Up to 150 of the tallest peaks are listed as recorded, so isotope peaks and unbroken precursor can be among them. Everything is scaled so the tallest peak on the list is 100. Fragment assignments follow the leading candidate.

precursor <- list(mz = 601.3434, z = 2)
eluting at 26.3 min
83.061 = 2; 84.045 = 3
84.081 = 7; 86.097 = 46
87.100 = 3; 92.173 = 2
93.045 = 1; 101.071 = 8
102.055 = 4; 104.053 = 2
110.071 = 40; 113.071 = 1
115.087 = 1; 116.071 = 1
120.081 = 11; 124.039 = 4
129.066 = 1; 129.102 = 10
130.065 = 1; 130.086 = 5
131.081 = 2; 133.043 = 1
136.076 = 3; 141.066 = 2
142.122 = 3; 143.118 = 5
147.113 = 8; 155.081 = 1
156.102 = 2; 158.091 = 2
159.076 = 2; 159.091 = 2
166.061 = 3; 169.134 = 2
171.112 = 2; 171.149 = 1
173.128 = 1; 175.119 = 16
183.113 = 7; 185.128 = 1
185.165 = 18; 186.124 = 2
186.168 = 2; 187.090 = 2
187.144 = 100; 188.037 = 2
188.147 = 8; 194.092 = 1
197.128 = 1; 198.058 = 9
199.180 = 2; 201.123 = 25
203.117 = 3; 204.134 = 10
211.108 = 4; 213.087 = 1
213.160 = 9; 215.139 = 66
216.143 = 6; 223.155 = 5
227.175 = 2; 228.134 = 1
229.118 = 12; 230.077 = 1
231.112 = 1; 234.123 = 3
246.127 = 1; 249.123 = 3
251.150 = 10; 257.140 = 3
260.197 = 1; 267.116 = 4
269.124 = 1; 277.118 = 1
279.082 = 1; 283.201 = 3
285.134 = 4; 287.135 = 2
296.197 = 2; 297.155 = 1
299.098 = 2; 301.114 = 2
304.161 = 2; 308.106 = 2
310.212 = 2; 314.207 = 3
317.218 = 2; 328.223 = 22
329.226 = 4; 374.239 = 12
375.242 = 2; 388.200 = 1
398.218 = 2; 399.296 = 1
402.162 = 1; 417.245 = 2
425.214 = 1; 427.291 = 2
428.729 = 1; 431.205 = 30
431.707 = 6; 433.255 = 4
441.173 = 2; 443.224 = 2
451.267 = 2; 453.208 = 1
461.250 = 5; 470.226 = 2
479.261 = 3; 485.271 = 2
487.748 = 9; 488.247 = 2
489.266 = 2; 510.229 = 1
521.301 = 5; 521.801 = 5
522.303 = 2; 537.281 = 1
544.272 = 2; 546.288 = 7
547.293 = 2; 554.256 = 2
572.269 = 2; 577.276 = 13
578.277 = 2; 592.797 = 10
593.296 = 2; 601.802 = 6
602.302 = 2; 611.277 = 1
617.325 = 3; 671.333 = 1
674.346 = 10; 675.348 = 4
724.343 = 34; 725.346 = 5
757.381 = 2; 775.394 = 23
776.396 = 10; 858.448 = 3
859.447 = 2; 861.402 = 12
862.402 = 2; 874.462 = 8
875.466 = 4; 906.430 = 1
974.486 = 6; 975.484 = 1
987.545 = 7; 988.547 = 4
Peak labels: 84.081 immonium K-NH3, 86.097 immonium L/I, 87.100 immonium L/I iso1, 101.071 internal-GA-CO, 129.066 internal-GA, 129.102 y1-H2O, 130.086 y1-NH3, 131.081 internal-TG-CO, 141.066 internal-TG-H2O, 143.118 internal-GI-CO, 147.113 y1, 159.076 internal-TG, 171.112 internal-GI, 173.128 internal-VT-CO, 183.113 internal-VT-H2O, 185.165 internal-LV-CO, 186.124 y2-H2O, 186.168 internal-LV-CO iso1, 187.144 a2, 188.147 a2 iso1, 197.128 b2-H2O, 199.180 internal-IL-CO, 201.123 internal-VT, 204.134 y2, 213.160 internal-LV, 215.139 b2, 216.143 b2 iso1, 227.175 internal-IL, 228.134 internal-GIG, 230.077 internal-GDG, 287.135 internal-TGAG, 296.197 internal-LVT-H2O, 301.114 internal-GAGD, 310.212 b3-H2O, 314.207 internal-LVT, 317.218 y3, 328.223 b3, 329.226 b3 iso1, 374.239 y4, 375.242 y4 iso1, 388.200 y9^2, 399.296 a4, 427.291 b4, 428.729 y10-H2O^2, 485.271 y11-H2O^2, 489.266 y5, 546.288 y6, 547.293 y6 iso1, 617.325 y7, 674.346 y8, 675.348 y8 iso1, 757.381 y9-H2O, 775.394 y9, 776.396 y9 iso1, 874.462 y10, 875.466 y10 iso1, 987.545 y11, 988.547 y11 iso1
Match: TILVTGAGDGIGK
Certainty: 0.99
Calculated mass: 1200.6714 Da | Intensity explained: 57% | Backbone bonds with an ion: 11 of 12 | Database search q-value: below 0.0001 | Protein: NAD-or NADP-dependent oxidoreductase (VSAL_I1160, B6EJI2) | Position in protein: 14-26 | Precursor neutral mass: 1200.672 Da | Order not fixed by the main ion series: T1-I2

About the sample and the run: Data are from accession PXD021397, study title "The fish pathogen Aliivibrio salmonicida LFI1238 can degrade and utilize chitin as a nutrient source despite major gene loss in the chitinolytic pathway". Source species: Aliivibrio salmonicida LFI1238. Sample conditions: strain: LFI1238; medium: minimal medium with 1% beta-chitin as sole carbon source; time: mid-exponential phase. The protease used was trypsin. Spectra were recorded on Q Exactive using HCD fragmentation.